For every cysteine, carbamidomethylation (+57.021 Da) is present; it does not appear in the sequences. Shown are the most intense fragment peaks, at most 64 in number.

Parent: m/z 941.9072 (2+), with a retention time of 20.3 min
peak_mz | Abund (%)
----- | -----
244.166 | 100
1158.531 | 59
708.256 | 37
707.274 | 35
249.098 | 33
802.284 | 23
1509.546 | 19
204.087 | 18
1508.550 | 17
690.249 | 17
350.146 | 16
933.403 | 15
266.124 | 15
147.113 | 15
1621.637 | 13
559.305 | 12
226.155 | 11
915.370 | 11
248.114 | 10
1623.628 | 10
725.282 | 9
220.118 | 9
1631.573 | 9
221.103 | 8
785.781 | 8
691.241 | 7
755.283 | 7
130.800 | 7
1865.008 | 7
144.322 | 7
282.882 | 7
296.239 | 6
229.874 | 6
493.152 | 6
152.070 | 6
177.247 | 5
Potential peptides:
#1 QHTENDPGNSEDSDIPK (confidence 0.90)
PTMs: none | Elemental formula: C75H115N23O34 | Theoretical neutral mass: 1881.7977 Da | Error: +1.2 ppm | Backbone bonds with an ion: 5 of 16 | Species: Sparus aurata | Precursor neutral mass: 1881.800 Da | Residues the ladder does not order: Q1-H2, T3-D6, P7-D12, S13-I15
Assigned peaks:
m/z 147.113: y1
m/z 244.166: y2
m/z 559.305: y5
m/z 1158.531: y11
m/z 266.124: b2
m/z 725.282: b6
m/z 226.155: y2-H2O
m/z 248.114: b2-H2O
m/z 249.098: b2-NH3
m/z 350.146: b3-NH3
m/z 707.274: b6-H2O
m/z 708.256: b6-NH3
m/z 1508.550: b14-H2O
m/z 1509.546: b14-NH3
m/z 755.283: b14-NH3++
m/z 1621.637: b15-H2O
m/z 933.403: p-NH3++

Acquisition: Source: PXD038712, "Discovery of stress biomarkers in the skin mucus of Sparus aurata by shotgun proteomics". The origin of the sample is Sparus aurata. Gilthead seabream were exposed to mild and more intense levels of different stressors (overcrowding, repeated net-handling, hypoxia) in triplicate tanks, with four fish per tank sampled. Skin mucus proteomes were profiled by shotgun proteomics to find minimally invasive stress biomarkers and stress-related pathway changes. Protease for the digest: trypsin. For these measurements the instrument was Q Exactive.